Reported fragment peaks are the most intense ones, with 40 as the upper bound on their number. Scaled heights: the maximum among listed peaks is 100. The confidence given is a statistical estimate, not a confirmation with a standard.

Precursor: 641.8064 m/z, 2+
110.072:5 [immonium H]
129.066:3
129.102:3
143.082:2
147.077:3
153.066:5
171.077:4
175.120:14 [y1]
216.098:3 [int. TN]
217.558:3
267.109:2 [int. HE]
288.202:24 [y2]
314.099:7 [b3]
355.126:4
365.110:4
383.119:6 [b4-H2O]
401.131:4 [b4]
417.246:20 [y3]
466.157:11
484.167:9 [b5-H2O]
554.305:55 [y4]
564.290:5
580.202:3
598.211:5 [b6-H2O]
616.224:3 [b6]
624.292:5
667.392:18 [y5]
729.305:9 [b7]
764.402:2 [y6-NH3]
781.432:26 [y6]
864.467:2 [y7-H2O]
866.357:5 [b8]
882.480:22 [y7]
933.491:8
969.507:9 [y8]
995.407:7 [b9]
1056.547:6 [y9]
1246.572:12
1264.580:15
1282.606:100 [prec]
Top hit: [Gln->pyro-Glu]-QDSSTNIHELR - near certain, 99%
Modified residues: cyclisation to pyroglutamate on the N-terminus; Elemental formula: C52H83N17O21; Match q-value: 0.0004; Source protein: Patatin-like phospholipase domain-containing protein 2 (PNPLA2, Q96AD5); Neutral mass: 1281.598 Da; Residues the ladder does not order: Q1-D2

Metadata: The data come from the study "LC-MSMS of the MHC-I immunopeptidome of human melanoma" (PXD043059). Source organism: Homo sapiens. The sample: extract: MHC class I immunoprecipitated peptides. Proteolytic digestion was not part of the sample preparation. MS instrument: orbitrap.